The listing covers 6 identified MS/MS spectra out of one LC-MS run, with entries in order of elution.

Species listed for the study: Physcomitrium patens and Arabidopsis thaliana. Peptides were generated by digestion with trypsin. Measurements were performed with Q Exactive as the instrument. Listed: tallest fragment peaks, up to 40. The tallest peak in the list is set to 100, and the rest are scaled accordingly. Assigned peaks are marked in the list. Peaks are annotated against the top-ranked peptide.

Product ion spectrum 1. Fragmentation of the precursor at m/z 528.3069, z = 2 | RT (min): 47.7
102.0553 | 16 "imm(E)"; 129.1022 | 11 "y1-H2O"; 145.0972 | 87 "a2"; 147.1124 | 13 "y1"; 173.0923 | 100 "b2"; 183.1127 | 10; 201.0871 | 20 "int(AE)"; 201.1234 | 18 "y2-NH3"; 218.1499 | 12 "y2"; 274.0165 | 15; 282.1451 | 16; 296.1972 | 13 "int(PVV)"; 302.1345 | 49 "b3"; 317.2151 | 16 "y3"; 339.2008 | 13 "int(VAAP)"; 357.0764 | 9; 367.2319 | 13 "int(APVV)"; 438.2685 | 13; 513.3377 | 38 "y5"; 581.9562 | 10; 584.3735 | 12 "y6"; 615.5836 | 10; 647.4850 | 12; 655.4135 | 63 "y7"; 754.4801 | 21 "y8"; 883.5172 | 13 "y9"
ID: TAEVAAPVVAK - high
Calculated monoisotopic mass: 1054.6023 Da
Bond coverage: 8 of 10
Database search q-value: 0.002
Order not fixed by the main ion series: T1-A2, P7-V8

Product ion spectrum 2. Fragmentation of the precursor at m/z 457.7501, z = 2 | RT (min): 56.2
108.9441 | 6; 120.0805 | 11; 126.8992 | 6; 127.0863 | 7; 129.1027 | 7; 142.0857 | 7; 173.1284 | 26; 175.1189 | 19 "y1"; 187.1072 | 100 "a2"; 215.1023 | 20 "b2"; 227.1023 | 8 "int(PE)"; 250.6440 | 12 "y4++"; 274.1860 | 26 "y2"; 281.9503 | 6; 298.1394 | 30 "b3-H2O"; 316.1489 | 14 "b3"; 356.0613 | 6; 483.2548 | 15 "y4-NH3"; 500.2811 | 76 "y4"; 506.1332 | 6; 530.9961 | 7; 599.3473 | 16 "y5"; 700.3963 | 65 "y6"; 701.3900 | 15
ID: DVTVPEVR - fairly high
Calculated monoisotopic mass: 913.4869 Da
Bond coverage: 5 of 7
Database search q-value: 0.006
Order not fixed by the main ion series: D1-V2, P5-E6

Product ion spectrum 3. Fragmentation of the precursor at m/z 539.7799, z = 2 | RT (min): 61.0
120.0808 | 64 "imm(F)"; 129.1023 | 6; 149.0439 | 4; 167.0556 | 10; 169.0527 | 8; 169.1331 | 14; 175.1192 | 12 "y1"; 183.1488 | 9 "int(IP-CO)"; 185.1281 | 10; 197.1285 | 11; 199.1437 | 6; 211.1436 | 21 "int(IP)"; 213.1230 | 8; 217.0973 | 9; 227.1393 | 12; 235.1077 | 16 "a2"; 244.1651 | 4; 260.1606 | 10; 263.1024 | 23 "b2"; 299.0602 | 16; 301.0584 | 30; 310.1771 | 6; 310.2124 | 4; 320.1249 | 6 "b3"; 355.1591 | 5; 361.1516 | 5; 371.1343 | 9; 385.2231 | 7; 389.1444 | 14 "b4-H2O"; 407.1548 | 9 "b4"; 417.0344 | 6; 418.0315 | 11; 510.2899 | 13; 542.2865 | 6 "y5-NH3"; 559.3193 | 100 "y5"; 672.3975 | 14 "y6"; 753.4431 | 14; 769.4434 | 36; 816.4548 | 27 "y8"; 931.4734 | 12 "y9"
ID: FDGSIPSSIR - fairly high
Calculated monoisotopic mass: 1077.5455 Da
Bond coverage: 6 of 9
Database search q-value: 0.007
Order not fixed by the main ion series: P6-I9

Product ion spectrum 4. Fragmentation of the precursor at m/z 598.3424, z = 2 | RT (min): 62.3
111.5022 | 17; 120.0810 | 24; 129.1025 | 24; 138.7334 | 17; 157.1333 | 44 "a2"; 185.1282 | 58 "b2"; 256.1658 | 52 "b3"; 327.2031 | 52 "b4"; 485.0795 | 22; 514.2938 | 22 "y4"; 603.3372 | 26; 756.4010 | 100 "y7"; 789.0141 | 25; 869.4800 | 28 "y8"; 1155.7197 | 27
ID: ALAALGGQPEIR - fairly high
Calculated monoisotopic mass: 1194.6721 Da
Bond coverage: 5 of 11
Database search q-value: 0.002
Order not fixed by the main ion series: A1-L2, G6-Q8, P9-R12

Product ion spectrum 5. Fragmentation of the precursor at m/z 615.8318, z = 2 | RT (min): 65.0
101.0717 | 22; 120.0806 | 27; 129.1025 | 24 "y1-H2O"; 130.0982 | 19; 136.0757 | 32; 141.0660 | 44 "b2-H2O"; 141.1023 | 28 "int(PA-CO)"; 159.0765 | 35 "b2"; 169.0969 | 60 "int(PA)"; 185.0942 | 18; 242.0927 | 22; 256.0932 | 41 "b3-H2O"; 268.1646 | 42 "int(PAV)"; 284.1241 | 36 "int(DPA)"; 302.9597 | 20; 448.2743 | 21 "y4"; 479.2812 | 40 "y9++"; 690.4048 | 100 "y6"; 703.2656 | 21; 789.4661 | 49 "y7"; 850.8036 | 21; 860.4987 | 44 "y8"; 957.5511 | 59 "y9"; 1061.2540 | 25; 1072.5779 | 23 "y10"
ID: ASDPAVLETLSK - high
Calculated monoisotopic mass: 1229.6503 Da
Bond coverage: 6 of 11
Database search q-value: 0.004
Order not fixed by the main ion series: A1-S2, L7-E8, T9-K12

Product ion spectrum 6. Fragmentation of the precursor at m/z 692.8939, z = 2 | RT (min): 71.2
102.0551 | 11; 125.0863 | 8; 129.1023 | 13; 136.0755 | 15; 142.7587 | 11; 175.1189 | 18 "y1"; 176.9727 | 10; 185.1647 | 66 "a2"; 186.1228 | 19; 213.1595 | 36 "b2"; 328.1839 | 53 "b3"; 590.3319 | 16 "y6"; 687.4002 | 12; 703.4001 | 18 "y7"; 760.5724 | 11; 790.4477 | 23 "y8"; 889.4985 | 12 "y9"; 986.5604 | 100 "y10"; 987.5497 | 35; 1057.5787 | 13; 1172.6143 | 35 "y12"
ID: LVDAPVSIVTGASR - high
Calculated monoisotopic mass: 1383.7722 Da
Bond coverage: 8 of 13
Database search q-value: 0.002
Order not fixed by the main ion series: L1-V2, V9-S13